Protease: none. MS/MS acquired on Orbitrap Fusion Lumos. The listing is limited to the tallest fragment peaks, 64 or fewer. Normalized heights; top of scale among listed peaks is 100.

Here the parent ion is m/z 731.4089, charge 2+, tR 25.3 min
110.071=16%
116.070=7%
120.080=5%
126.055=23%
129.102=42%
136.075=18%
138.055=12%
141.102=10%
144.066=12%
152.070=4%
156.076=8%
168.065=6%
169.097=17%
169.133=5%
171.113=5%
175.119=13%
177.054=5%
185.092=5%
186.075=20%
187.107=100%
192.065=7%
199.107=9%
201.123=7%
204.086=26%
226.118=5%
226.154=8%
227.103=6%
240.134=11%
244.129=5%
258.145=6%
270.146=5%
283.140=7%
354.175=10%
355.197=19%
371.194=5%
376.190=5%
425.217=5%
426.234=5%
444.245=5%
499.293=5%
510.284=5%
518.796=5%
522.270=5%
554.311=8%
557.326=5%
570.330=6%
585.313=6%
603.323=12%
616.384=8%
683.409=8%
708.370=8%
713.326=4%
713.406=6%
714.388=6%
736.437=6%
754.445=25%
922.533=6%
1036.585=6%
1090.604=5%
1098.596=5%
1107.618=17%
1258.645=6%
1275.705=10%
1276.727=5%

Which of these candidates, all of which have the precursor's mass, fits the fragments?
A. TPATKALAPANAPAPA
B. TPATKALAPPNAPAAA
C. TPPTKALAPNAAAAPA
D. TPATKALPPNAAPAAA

A; TPATKALAPANAPAPA. Matched b and y fragment ions: 18 for A, 8 for B, 4 for C and 6 for D.

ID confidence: very high
Annotated peaks:
m/z 187.107: y2
m/z 754.445: b8
m/z 355.197: y4
m/z 169.097: y2-H2O
m/z 1107.618: b12
m/z 240.134: y3-H2O
m/z 354.175: int APAN
m/z 1275.705: b14
m/z 199.107: b2
m/z 683.409: b7
m/z 554.311: b12^2
m/z 708.370: y8
m/z 283.140: int PAN
m/z 258.145: y3
m/z 736.437: b8-H2O
m/z 1036.585: b11
m/z 922.533: b10
m/z 570.330: b6
m/z 270.146: b3
m/z 171.113: a2
m/z 1090.604: b12-NH3
m/z 510.284: b11-NH3^2
m/z 518.796: b11^2
m/z 426.234: y5
m/z 522.270: int PANAPA
m/z 499.293: b5
m/z 371.194: b4